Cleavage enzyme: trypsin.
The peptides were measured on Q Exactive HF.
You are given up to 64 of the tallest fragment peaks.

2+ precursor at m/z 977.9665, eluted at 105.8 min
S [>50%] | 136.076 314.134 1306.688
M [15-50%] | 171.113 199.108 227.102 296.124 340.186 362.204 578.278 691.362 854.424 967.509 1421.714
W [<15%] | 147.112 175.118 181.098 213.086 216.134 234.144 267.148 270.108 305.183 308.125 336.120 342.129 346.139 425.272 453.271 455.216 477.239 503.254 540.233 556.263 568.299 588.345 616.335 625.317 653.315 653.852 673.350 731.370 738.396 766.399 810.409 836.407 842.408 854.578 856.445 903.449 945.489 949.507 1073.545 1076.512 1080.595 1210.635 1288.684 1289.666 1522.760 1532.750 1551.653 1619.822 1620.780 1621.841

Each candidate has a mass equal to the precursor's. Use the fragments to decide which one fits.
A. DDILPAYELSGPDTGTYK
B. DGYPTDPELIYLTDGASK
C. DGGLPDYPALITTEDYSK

Candidate B: DGYPTDPELIYLTDGASK. Matched b and y fragment ions: 2 for A, 16 for B and 2 for C.

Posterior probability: 99%
Interpreted peaks: imm(Y) = 136.076, y1 = 147.112, internal PT-CO = 171.113, internal PT-H2O = 181.098, internal PT = 199.108, internal DP = 213.086, y2-H2O = 216.134, internal PE = 227.102, y2 = 234.144, internal PTD-H2O = 296.124, y3 = 305.183, a3 = 308.125, internal PTD = 314.134, b3 = 336.120, internal PEL = 340.186, internal DPE = 342.129, y4 = 362.204, internal PELI = 453.271, internal DPEL = 455.216, internal PTDPE = 540.233, y6 = 578.278, internal PELIY = 616.335, internal PTDPEL = 653.315, y12^2 = 653.852, y7-H2O = 673.350, y7 = 691.362, y15^2 = 810.409, y8-H2O = 836.407, y8 = 854.424, y9-H2O = 949.507, y9 = 967.509, y10 = 1080.595, y12-H2O = 1288.684, y12-NH3 = 1289.666, y12 = 1306.688, y13 = 1421.714, y14 = 1522.760, y15 = 1619.822